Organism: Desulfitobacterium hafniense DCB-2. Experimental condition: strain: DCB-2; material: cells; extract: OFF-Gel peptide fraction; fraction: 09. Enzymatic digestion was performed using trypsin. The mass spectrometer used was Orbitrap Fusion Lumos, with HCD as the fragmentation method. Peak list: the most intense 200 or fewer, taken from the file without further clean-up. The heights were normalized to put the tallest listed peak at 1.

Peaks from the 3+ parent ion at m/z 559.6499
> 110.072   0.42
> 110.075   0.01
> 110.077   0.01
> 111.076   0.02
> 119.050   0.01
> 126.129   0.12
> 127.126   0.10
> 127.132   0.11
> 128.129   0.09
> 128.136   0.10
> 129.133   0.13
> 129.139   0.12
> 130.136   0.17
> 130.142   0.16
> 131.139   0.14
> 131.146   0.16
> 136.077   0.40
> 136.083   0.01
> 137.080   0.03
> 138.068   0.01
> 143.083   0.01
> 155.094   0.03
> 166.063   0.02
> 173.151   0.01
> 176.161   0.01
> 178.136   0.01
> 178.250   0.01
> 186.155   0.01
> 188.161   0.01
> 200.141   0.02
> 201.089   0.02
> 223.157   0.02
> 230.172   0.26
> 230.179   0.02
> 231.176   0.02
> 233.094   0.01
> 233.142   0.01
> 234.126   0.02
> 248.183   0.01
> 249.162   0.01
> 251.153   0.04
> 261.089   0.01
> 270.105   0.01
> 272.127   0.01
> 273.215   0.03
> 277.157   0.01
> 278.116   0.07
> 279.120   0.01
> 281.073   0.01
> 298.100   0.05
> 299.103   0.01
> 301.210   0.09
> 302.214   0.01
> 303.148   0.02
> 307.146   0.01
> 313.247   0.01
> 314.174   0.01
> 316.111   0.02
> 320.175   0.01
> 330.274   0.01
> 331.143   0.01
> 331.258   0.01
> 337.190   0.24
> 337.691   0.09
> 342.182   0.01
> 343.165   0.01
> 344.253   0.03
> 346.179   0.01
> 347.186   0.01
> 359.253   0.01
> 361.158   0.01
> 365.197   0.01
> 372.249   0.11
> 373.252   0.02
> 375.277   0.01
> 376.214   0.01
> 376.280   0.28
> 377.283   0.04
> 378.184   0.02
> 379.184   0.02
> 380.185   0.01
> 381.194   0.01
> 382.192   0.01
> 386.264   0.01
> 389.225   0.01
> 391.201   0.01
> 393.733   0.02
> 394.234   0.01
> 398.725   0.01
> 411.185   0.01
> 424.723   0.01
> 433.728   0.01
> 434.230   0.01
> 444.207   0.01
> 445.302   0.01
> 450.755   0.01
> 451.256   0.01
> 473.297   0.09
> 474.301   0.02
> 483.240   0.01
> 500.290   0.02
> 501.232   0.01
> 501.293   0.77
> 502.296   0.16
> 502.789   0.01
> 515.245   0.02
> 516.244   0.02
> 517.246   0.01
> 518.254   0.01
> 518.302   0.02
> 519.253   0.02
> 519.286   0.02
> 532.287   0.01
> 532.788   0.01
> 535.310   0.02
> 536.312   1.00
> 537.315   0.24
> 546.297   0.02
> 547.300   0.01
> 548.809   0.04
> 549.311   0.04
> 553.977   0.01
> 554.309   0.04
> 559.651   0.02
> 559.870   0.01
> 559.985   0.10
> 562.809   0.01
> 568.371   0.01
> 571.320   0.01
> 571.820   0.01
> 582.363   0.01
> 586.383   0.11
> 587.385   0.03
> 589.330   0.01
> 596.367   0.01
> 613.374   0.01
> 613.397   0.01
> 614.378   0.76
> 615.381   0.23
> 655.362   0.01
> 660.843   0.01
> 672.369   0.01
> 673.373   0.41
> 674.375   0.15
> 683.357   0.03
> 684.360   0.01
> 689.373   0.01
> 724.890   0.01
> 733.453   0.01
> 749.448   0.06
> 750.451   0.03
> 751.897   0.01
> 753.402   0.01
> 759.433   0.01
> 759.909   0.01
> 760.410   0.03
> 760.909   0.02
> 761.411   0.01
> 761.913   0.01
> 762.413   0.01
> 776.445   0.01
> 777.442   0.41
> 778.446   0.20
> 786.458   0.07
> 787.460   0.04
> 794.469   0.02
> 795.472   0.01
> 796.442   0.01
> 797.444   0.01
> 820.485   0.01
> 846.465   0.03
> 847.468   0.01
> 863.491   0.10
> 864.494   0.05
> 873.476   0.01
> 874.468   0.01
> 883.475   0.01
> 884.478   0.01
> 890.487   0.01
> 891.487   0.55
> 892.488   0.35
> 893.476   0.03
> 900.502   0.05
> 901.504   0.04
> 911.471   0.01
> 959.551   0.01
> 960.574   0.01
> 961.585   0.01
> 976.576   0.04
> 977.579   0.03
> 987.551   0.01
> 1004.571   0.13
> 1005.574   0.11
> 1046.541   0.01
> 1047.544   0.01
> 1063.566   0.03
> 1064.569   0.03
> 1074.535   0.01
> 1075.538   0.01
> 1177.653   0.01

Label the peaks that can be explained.
376.280	y(1)
536.312	y(2)
673.373	y(3)
337.190	y(3)²⁺
786.458	y(4)
393.733	y(4)²⁺
900.502	y(5)
450.755	y(5)²⁺
1063.566	y(6)
532.287	y(6)²⁺
301.210	b(1)
372.249	b(2)
501.293	b(3)
614.378	b(4)
777.442	b(5)
891.487	b(6)
1004.571	b(7)
571.320	b(8)²⁺
359.253	y(1)-NH3
518.302	y(2)-H2O
519.286	y(2)-NH3
655.362	y(3)-H2O
883.475	y(5)-NH3
1046.541	y(6)-NH3
596.367	b(4)-H2O
759.433	b(5)-H2O
873.476	b(6)-H2O
874.468	b(6)-NH3
987.551	b(7)-NH3
562.809	b(8)-NH3²⁺
273.215	a(1)
344.253	a(2)
473.297	a(3)
586.383	a(4)
749.448	a(5)
863.491	a(6)
976.576	a(7)
553.977	p-NH3³⁺
559.651	p³⁺
201.089	int(AE)
223.157	int(LH-CO)
249.162	int(IY-CO)
251.153	int(LH)
270.105	int(HC[+57.0215]-CO)
277.157	int(IY)
278.116	int(YN)
298.100	int(HC[+57.0215])
314.174	int(AEI)
365.197	int(NLH)
391.201	int(IYN)
411.185	int(LHC[+57.0215])
110.072	imm(H)
136.077	imm(Y)
230.172	whole tag
126.129	tag reporter
127.126	tag reporter
127.132	tag reporter
128.129	tag reporter
128.136	tag reporter
129.133	tag reporter
129.139	tag reporter
130.136	tag reporter
130.142	tag reporter
131.139	tag reporter
131.146	tag reporter
111.076	imm(H) 13C
137.080	imm(Y) 13C
231.176	whole tag 13C
279.120	int(YN) 13C
299.103	int(HC[+57.0215]) 13C
302.214	b(1) 13C
337.691	y(3)²⁺ 13C
373.252	b(2) 13C
377.283	y(1) 13C
394.234	y(4)²⁺ 13C
451.256	y(5)²⁺ 13C
474.301	a(3) 13C
502.296	b(3) 13C
532.788	y(6)²⁺ 13C
537.315	y(2) 13C
571.820	b(8)²⁺ 13C
587.385	a(4) 13C
615.381	b(4) 13C
674.375	y(3) 13C
750.451	a(5) 13C
778.446	b(5) 13C
787.460	y(4) 13C
864.494	a(6) 13C
884.478	y(5)-NH3 13C
892.488	b(6) 13C
901.504	y(5) 13C
977.579	a(7) 13C
1005.574	b(7) 13C
1047.544	y(6)-NH3 13C
1064.569	y(6) 13C

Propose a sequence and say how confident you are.
  [+229.1629]-AAEIYNLHC[+57.0215]K[+229.1629]	confident